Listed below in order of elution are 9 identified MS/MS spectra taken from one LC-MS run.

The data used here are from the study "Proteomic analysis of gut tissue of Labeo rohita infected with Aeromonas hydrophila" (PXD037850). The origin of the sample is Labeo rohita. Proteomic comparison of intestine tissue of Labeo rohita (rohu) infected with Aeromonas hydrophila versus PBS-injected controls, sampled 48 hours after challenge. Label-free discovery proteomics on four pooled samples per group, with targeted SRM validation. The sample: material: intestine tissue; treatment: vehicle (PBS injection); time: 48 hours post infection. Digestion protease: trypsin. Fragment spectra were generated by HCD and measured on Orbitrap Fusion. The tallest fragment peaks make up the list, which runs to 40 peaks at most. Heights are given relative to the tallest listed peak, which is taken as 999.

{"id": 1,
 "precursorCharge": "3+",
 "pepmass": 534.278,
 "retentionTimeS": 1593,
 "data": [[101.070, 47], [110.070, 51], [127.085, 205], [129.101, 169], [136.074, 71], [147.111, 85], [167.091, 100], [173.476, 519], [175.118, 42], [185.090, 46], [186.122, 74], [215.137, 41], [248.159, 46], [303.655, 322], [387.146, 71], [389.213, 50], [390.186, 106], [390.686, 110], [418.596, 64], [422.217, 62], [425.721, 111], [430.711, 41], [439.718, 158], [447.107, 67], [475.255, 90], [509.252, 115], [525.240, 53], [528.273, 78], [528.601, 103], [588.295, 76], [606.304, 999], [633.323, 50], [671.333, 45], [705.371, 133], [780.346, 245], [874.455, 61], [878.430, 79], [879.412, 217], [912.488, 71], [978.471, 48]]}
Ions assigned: 101.07 [a1], 129.10 [y1-H2O], 147.11 [y1], 185.09 [internal PS], 186.12 [internal GK], 248.16 [y2], 303.66 [y6++], 387.15 [internal PSSD], 390.19 [b8-H2O++], 422.22 [y4], 439.72 [b9-H2O++], 509.25 [y5], 528.27 [p-H2O+++], 528.60 [p-NH3+++], 588.30 [y6-H2O], 606.30 [y6], 705.37 [y7], 780.35 [b8-NH3], 878.43 [b9-H2O], 879.41 [b9-NH3], 978.47 [b10-NH3]
Peptide candidates:
1. QPGKPSSDVVPSSSTK - 0.90
Theoretical neutral mass: 1599.8104 Da
Matched intensity: 64%

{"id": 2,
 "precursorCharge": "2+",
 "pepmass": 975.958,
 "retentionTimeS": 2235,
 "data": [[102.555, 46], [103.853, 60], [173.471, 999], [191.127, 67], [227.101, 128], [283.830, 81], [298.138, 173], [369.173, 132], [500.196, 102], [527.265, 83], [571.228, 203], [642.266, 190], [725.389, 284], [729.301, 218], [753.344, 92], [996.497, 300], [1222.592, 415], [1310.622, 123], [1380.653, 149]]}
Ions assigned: 227.10 [internal PE], 298.14 [internal PEA], 369.17 [internal PEAA], 500.20 [b5], 571.23 [b6], 642.27 [b7], 725.39 [y8], 729.30 [b8], 753.34 [y17-NH3++], 996.50 [y11], 1222.59 [y13], 1380.65 [y15]
Peptide candidates:
1. SDPEAAASPEPSSPPAAGGQK - 0.90
Theoretical neutral mass: 1949.8967 Da
Matched intensity: 62%

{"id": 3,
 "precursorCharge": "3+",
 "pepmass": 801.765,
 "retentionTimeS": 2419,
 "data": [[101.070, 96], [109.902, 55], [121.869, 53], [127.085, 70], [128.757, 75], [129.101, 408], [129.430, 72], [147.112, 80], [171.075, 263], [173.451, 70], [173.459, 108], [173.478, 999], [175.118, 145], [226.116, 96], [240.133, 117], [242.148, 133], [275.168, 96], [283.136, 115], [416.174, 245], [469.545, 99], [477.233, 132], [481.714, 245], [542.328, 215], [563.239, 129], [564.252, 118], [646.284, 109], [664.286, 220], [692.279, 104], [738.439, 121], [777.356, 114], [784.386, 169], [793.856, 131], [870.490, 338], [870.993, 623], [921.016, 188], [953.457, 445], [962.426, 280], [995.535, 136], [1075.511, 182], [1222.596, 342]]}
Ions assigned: 101.07 [imm(Q)], 129.10 [y1-H2O], 147.11 [y1], 240.13 [internal PAA], 275.17 [y2], 283.14 [b3-H2O], 416.17 [b4], 542.33 [y5], 563.24 [b5], 646.28 [b6-H2O], 664.29 [b6], 738.44 [y7], 870.49 [y17++], 870.99 [y17++ isotope], 921.02 [y18++]
Peptide candidates:
1. GDKDFTPAAAQVAHQKPVPAVQK - 0.90
Theoretical neutral mass: 2402.2706 Da
Matched intensity: 40%

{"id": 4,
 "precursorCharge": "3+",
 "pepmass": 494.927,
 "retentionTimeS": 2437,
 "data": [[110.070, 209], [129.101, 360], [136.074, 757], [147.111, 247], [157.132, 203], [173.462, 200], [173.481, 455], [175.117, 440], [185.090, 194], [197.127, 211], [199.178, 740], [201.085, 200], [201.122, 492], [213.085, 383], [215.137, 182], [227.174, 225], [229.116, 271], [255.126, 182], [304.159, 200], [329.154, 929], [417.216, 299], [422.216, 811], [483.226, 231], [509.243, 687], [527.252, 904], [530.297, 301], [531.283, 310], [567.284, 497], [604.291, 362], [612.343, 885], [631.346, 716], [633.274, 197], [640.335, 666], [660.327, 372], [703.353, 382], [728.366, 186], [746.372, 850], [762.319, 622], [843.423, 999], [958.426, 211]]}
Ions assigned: 175.12 [y1], 185.09 [internal DP-CO], 197.13 [internal TL-H2O], 213.09 [internal DP], 215.14 [internal TL], 255.13 [b5-H2O++], 329.15 [b3], 417.22 [y3], 422.22 [y7++], 509.24 [b5-H2O], 527.25 [b5], 530.30 [y4], 612.34 [a6], 631.35 [y5], 640.34 [b6], 728.37 [y6-H2O], 746.37 [y6], 843.42 [y7]
Peptide candidates:
1. RGDPTLPDTINQR - 0.99
Theoretical neutral mass: 1481.7587 Da
Matched intensity: 56%

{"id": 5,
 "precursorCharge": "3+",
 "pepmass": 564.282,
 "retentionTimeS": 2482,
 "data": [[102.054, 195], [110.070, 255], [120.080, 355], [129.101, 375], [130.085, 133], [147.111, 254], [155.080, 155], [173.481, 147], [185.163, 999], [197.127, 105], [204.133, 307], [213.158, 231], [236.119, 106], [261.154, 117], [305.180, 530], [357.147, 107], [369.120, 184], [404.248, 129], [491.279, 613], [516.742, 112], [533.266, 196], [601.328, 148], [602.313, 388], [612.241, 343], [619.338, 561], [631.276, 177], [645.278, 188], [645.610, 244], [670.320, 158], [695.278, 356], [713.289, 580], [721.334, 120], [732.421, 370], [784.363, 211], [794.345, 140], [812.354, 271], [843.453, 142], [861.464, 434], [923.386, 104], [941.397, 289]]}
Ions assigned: 102.05 [a1], 129.10 [y1-H2O], 130.09 [y1-NH3], 147.11 [y1], 204.13 [y2], 305.18 [y3], 357.15 [b6-H2O++], 369.12 [b3-H2O], 404.25 [y4], 491.28 [y5], 601.33 [y6-H2O], 602.31 [y6-NH3], 612.24 [b5-H2O], 619.34 [y6], 713.29 [b6-H2O], 732.42 [y7], 812.35 [b7-H2O], 843.45 [y8-H2O], 861.46 [y8], 941.40 [b8-H2O]
Peptide candidates:
1. EPC(cam)KDTVEIQSVTGK - 0.99
Theoretical neutral mass: 1689.8244 Da
Matched intensity: 59%

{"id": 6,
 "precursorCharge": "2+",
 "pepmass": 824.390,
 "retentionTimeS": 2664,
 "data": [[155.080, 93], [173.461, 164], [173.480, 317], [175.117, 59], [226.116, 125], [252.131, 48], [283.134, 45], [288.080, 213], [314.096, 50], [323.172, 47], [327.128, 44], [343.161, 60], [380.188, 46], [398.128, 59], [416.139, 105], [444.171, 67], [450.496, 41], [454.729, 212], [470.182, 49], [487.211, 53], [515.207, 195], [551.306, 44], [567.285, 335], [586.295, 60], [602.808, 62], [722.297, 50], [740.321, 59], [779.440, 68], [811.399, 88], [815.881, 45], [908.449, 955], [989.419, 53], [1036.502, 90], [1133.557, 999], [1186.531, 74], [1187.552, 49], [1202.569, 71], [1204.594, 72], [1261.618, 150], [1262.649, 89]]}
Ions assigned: 155.08 [internal PG], 175.12 [y1], 226.12 [internal GAP], 252.13 [internal PGP], 288.08 [b3], 343.16 [internal DVGA], 380.19 [internal PGAPG], 444.17 [b5], 454.73 [y10++], 487.21 [a6], 515.21 [b6], 567.29 [y13++], 586.30 [y6], 602.81 [y14++], 722.30 [b9-H2O], 740.32 [b9], 811.40 [y9], 815.88 [p-NH3++], 908.45 [y10], 1036.50 [y12], 1133.56 [y13], 1204.59 [y14], 1261.62 [y15]
Peptide candidates:
1. DGDVGAPGAPGPAGPAGER - 0.99
Theoretical neutral mass: 1646.7649 Da
Matched intensity: 75%

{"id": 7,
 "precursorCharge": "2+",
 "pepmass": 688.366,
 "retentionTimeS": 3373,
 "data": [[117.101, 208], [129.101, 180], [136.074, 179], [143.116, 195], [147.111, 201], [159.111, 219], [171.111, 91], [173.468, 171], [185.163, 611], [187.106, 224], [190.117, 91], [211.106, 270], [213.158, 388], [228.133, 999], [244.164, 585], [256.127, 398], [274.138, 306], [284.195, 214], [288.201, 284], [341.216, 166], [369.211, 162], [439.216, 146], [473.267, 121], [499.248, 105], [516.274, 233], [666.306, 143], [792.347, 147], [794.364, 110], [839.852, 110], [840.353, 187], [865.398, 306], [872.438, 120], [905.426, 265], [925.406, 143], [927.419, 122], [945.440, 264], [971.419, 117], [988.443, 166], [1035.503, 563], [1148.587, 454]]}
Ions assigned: 129.10 [y1-H2O], 136.07 [imm(Y)], 147.11 [y1], 211.11 [b2-NH3], 228.13 [b2], 244.16 [y2], 284.20 [internal IGL], 341.22 [b3], 666.31 [y6], 794.36 [y7], 865.40 [y8], 1035.50 [y10], 1148.59 [y11]
Peptide candidates:
1. VQIGLAQYSGDPK - 0.99
Theoretical neutral mass: 1374.7143 Da
Matched intensity: 44%

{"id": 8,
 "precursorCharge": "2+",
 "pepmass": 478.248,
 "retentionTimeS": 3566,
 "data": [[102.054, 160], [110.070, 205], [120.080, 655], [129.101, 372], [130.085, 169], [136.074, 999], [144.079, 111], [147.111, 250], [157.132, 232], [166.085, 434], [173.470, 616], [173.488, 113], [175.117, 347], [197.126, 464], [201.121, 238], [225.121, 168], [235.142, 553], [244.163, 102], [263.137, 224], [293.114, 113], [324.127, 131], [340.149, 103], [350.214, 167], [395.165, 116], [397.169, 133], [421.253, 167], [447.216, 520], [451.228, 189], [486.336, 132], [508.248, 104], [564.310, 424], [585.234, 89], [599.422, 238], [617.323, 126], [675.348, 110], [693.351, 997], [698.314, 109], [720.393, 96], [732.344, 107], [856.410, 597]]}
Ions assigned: 102.05 [imm(E)], 120.08 [imm(F)], 136.07 [imm(Y)], 175.12 [y1], 235.14 [a2], 263.14 [b2], 451.23 [y3], 564.31 [y4], 675.35 [y5-H2O], 693.35 [y5], 856.41 [y6]
Peptide candidates:
1. VYELFER - 0.99
Theoretical neutral mass: 954.4811 Da
Matched intensity: 47%

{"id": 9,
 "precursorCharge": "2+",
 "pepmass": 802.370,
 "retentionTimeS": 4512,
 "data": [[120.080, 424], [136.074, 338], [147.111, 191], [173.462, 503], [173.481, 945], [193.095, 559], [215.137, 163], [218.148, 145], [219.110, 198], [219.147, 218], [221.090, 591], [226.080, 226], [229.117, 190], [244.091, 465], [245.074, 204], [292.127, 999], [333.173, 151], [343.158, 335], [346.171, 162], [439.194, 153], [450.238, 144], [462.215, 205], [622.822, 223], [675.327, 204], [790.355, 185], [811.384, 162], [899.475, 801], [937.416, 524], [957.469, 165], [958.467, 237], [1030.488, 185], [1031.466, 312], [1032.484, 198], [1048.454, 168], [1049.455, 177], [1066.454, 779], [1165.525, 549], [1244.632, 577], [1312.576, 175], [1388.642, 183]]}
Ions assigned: 120.08 [imm(F)], 136.07 [imm(Y)], 147.11 [y1], 193.10 [a2], 218.15 [y2], 219.11 [internal AF], 221.09 [b2], 229.12 [internal VE], 245.07 [internal ED], 292.13 [b3], 333.17 [y3], 343.16 [internal NVE], 439.19 [b4], 462.22 [y4], 675.33 [y6], 790.36 [y7], 937.42 [y8], 1048.45 [y9-H2O], 1049.46 [y9-H2O isotope], 1066.45 [y9], 1165.53 [y10]
Peptide candidates:
1. GYAFVEFDNVEDAK - 0.99
Theoretical neutral mass: 1602.7202 Da
Matched intensity: 55%